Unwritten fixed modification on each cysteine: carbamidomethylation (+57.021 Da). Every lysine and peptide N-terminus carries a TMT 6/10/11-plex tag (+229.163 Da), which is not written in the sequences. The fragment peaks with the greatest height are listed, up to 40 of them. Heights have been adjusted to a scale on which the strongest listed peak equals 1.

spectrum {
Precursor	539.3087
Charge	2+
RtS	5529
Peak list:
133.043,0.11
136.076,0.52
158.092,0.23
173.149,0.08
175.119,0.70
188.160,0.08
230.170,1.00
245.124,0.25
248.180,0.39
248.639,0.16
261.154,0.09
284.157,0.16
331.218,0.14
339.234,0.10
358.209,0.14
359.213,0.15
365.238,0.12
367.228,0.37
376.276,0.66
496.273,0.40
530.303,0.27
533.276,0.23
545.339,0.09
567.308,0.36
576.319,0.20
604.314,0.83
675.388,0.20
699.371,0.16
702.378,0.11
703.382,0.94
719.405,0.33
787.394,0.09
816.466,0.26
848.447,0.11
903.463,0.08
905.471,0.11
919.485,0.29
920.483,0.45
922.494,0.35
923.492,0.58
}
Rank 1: ESSAVLSR
How sure: very high, 99%
Modified residues: only the fixed ones
Molecular formula: C42[13C]4H81N12[15N]O16
Precursor mass error: -0.0 ppm
Intensity explained: 51%
Bond coverage: 6 of 7
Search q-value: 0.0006
Protein's organism: Homo sapiens
Precursor neutral mass: 1076.603 Da
Residues the ladder does not order: none
Identified fragments: y1 175.119 | y5 545.339 | y7 719.405 | b1 359.213 | b3 533.276 | b4 604.314 | b5 703.382 | b6 816.466 | y1-NH3 158.092 | y2-NH3 245.124 | y3-NH3 358.209 | y7-NH3 702.378 | a1 331.218 | a4 576.319 | a5 675.388 | prec-H2O(2+) 530.303 | cleaved tag 230.170

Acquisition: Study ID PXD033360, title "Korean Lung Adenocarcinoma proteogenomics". Species of origin: Homo sapiens. Sample conditions: material: lung tissue; clinical group: never-smoker lung adenocarcinoma without EGFR or ALK alteration; extract: tryptic peptides, high-pH reversed-phase fraction, global proteome; fraction: 22. Protease: trypsin. Run on Q Exactive, fragmented with HCD.